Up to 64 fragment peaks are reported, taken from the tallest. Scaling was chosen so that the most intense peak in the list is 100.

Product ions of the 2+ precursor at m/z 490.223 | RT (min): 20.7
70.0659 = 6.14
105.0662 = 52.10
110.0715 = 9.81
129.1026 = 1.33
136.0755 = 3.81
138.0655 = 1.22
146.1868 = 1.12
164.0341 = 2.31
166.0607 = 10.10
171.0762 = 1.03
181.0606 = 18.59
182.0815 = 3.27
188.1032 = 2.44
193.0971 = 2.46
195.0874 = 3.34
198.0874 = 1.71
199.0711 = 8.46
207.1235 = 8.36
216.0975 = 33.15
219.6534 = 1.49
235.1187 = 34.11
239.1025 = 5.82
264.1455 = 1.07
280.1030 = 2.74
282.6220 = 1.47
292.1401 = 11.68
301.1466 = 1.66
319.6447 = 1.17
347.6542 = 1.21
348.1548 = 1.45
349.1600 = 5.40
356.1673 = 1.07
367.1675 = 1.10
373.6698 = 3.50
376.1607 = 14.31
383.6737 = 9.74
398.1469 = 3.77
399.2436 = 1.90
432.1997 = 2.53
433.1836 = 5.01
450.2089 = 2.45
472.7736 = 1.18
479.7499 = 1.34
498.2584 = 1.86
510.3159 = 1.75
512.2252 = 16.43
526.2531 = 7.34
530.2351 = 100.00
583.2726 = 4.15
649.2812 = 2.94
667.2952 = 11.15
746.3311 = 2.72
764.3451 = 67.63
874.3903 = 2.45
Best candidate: SQPHPGHGY
Assignment confidence: 0.99
PTMs: none | Molecular formula: C43H58N14O13 | Backbone bonds with an ion: 7 of 8 | Source protein: ETS translocation variant 4 (ETV4, P43268) | Taxon: Homo sapiens
Fragment ions:
70.07 immonium P
110.07 immonium H
136.08 immonium Y
182.08 y1+
188.10 a2+
195.09 int GH
198.09 b2-H2O+
199.07 b2-NH3+
207.12 int PH-CO
216.10 b2+
235.12 int PH
239.10 y2+
292.14 int HPG
349.16 int PGHG
376.16 y3+
432.20 b4-H2O+
433.18 y4+
450.21 b4+
526.25 int PHPGH
530.24 y5+
583.27 int PHPGHG
667.30 y6+
764.35 y7+

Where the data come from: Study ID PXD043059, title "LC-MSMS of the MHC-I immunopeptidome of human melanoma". The biological material was derived from Homo sapiens. Sample details: extract: MHC class I immunoprecipitated peptides. Which protease was used? None; the peptides were measured undigested. The peptides were measured on orbitrap.